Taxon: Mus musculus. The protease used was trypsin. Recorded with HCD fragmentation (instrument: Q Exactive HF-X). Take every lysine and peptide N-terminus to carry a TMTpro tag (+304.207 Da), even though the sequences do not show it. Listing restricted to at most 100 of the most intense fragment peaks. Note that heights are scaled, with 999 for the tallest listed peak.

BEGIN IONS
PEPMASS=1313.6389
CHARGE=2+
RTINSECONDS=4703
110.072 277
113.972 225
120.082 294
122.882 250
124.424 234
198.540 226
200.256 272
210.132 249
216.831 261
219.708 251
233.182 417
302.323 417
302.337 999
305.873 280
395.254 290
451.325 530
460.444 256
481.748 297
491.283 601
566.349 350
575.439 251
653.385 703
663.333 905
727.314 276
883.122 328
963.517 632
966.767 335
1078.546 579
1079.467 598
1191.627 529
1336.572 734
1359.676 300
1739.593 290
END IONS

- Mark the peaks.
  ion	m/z
imm. F	120.082
y1	451.325
b2	491.283
y2	566.349
y3	653.385
b4	663.333
y5	963.517
y6	1078.546
b7	1079.467
y7	1191.627
b9	1336.572

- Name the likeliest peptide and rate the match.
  {"ADGDWDDQEVLDYFSDK": 0.99}

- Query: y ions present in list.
  y1, y2, y3, y5, y6 and y7.

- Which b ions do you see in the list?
  b2, b4, b7 and b9.